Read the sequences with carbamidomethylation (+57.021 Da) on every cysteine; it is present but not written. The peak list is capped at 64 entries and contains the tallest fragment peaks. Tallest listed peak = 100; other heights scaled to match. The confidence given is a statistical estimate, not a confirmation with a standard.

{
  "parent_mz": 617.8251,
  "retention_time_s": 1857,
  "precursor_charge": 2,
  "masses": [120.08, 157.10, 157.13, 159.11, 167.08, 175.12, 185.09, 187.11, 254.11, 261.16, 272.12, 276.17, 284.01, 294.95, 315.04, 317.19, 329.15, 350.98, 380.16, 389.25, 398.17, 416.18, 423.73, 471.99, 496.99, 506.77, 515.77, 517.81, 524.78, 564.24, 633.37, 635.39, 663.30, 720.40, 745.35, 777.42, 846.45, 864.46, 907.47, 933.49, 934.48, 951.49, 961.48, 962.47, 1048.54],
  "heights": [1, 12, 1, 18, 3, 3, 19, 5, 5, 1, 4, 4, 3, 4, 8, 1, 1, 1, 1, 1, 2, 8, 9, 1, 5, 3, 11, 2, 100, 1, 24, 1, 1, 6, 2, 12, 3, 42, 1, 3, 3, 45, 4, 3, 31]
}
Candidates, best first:
* SVPSSGSPFITR (99%)
Modifications: none
Elemental formula: C54H87N15O18
Error: +0.2 ppm
Protein: Dystrobrevin alpha (DTNA, Q9Y4J8)
Measured neutral mass: 1233.636 Da
Residues the ladder does not order: S1-V2, P8-F9
Interpreted peaks: y10++ (524.78), y9+ (951.49), y8+ (864.46), y10+ (1048.54), y5+ (633.37), PS internal (185.09), a2+ (159.11), PS-CO internal (157.10), y7+ (777.42), y10-H2O++ (515.77), y8-H2O++ (423.73), PSSGS internal (416.18), y6+ (720.40), PSS-H2O internal (254.11), b2+ (187.11), PSS internal (272.12), y2+ (276.17), y9-H2O+ (933.49), y1+ (175.12), y8-H2O+ (846.45), PS-H2O internal (167.08), imm F (120.08), y3+ (389.25), FI internal (261.16), PSSG internal (329.15)

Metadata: Biological source: Homo sapiens. The technique used to fragment the peptides was HCD.